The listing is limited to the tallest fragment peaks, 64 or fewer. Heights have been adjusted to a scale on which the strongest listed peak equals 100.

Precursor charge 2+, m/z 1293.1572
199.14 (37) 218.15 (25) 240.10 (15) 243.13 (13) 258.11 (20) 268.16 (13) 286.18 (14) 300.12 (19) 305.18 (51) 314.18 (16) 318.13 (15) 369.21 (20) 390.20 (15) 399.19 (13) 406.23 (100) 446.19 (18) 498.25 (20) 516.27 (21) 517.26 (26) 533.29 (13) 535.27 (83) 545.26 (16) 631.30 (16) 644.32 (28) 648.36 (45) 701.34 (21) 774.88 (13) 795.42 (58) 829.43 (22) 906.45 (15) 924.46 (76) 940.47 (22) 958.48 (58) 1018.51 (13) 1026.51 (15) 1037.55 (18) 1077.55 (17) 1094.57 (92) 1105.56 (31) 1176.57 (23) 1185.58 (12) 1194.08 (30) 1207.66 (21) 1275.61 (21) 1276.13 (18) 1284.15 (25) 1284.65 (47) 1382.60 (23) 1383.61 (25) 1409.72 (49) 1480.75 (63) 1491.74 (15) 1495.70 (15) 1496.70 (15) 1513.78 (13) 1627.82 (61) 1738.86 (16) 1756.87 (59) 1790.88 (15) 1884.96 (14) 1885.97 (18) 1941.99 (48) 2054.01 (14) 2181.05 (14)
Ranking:
1. VVSTEQGKEFADSLGIEFLETSAK (99%)
Modifications: none
Theoretical neutral mass: 2584.2908 Da
Precursor error: +3.5 ppm
Explained intensity: 88%
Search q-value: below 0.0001
Neutral mass: 2584.300 Da
Peak identities: 199.14 [b2+]; 218.15 [y2+]; 240.10 [int EQ-H2O]; 243.13 [int IE]; 258.11 [int EQ]; 268.16 [b3-H2O+]; 286.18 [b3+]; 300.12 [int STE-H2O]; 305.18 [y3+]; 314.18 [int QGK]; 318.13 [int STE]; 369.21 [b4-H2O+]; 390.20 [int IEF]; 406.23 [y4+]; 446.19 [int STEQ]; 498.25 [b5-H2O+]; 516.27 [b5+]; 517.26 [y5-H2O+]; 535.27 [y5+]; 644.32 [b6+]; 648.36 [y6+]; 701.34 [b7+]; 774.88 [b15++]; 795.42 [y7+]; 829.43 [b8+]; 906.45 [y8-H2O+]; 924.46 [y8+]; 940.47 [b9-H2O+]; 958.48 [b9+]; 1026.51 [y19-H2O++]; 1037.55 [y9+]; 1077.55 [y10-NH3+]; 1094.57 [y10+]; 1105.56 [b10+]; 1176.57 [b11+]; 1185.58 [y22-NH3++]; 1194.08 [y22++]; 1207.66 [y11+]; 1284.15 [precursor-H2O++]; 1284.65 [precursor-NH3++]; 1409.72 [y13+]; 1480.75 [y14+]; 1491.74 [b14+]; 1627.82 [y15+]; 1738.86 [y16-H2O+]; 1756.87 [y16+]; 1790.88 [b17+]; 1884.96 [y17+]; 1885.97 [y17+ isotope]; 1941.99 [y18+]; 2181.05 [y20-H2O+]

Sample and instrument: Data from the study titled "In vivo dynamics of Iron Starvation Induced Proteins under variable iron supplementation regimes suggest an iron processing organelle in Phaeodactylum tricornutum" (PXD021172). The sample originates from Phaeodactylum tricornutum. Sample details: material: cells. Protease: trypsin. The measurements were made on Q Exactive Plus.